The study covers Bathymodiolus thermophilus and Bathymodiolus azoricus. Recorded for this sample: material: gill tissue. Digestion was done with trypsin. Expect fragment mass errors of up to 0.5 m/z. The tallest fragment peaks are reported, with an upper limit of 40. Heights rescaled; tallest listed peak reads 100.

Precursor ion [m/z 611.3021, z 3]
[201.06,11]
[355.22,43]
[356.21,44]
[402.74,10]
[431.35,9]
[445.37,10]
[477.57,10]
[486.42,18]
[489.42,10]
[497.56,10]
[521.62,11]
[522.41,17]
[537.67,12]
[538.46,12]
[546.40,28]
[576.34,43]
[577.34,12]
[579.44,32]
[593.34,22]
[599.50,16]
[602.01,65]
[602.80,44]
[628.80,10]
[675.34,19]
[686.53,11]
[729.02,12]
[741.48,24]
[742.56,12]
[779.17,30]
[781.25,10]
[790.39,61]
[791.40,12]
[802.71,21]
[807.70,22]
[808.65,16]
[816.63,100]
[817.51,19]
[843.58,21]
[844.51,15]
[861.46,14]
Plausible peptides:
#1 AEADKIITEADVDNAEK | 99%
Modifications: none | Molecular formula: C76H126N20O32 | Calculated mass: 1830.8847 Da | Share of listed intensity explained: 52% | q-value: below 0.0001 | Order taken from the database: A1-E2, D4-I7, T8-E9, N14-A15
Assigned peaks: 816.63 y_15++ | 790.39 y_7 | 576.34 y_5 | 579.44 b_11++ | 779.17 b_15++ | 546.40 y_10++ | 741.48 b_7 | 843.58 b_16++ | 675.34 y_6 | 486.42 b_9++ | 861.46 y_8 | 577.34 y_5 iso1 | 791.40 y_7 iso1 | 742.56 b_7 iso1 | 201.06 b_2 | 686.53 b_13++ | 628.80 b_12++ | 781.25 y_14++ | 431.35 y_8++